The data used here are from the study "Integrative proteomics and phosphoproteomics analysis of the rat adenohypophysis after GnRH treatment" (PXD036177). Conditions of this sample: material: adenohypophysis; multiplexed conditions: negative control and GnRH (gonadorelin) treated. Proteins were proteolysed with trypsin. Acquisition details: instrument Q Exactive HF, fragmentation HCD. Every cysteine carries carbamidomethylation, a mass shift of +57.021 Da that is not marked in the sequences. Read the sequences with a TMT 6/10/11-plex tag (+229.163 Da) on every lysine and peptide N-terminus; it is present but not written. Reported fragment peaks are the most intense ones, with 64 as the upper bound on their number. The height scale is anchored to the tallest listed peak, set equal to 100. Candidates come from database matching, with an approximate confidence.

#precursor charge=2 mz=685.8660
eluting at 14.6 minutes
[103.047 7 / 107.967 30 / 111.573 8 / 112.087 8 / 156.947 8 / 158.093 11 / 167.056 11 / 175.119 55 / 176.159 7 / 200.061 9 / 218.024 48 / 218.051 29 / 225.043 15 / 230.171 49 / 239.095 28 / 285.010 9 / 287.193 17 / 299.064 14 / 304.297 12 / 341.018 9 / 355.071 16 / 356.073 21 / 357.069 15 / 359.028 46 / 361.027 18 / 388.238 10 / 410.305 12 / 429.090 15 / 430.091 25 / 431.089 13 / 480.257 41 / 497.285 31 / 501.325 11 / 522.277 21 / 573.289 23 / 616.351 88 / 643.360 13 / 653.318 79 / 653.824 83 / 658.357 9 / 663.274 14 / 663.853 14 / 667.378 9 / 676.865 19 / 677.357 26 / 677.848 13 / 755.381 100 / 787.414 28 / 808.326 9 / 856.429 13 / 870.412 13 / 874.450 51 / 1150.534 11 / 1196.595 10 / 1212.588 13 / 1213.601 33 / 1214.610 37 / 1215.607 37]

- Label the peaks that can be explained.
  [(112.087, "Imm-R-17"), (158.093, "y1-17"), (175.119, "y1"), (230.171, "cleaved tag"), (287.193, "b1"), (388.238, "b2"), (480.257, "y4-17"), (497.285, "y4"), (501.325, "b3"), (616.351, "b4"), (676.865, "p-18^2"), (677.357, "p-17^2"), (755.381, "y7"), (787.414, "b6"), (856.429, "b7-18"), (870.412, "y8"), (874.450, "b7")]

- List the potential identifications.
  GTLDGNSPPQR - 99%

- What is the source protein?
  Hephaestin (Heph, Q920H8), residues 209 to 219.

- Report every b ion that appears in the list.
  b1, b2, b3, b4, b6 and b7.

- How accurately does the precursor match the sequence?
  The calculated m/z comes out at 685.8649, for an error of +1.6 ppm.

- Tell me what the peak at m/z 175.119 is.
  At m/z 175.119 the ion is y1, which denotes the last residue (R), charge 1+.